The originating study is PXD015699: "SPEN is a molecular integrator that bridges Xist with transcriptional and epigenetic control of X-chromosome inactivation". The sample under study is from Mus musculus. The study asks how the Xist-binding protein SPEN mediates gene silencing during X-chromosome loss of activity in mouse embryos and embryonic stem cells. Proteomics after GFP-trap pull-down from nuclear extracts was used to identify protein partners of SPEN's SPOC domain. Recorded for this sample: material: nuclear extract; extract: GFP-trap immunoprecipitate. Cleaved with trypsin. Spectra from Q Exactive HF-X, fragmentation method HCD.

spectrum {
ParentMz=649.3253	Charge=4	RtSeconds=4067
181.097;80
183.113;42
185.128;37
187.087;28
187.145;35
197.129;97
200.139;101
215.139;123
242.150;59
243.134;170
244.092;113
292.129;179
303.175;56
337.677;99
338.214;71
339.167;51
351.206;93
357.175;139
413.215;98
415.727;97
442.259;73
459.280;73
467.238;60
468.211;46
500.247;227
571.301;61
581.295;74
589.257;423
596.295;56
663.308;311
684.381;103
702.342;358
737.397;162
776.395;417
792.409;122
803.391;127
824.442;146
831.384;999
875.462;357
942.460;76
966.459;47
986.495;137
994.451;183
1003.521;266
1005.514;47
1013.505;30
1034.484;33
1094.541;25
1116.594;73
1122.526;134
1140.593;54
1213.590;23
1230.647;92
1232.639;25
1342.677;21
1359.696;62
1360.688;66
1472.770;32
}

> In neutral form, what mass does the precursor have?
Computed: 2593.272 Da. Method: (m/z − 1.00728) × 4.

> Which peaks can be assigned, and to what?
413.215,y3
500.247,y4
663.308,y5
776.395,y6
875.462,y7
1003.521,y8
1230.647,y10
1359.696,y11
1472.770,y12
589.257,b5
702.342,b6
831.384,b7
994.451,b8
986.495,y8-NH3
792.409,y13-NH3^2+
803.391,a7
966.459,a8
215.139,internal LE-CO
242.150,internal QL
243.134,internal LE
244.092,internal EN
292.129,internal YQ
339.167,internal LEN-H2O
357.175,internal LEN
1360.688,y11 13C

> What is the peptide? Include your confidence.
1. TERSDLEYQLENIQVLYSHEK: 99%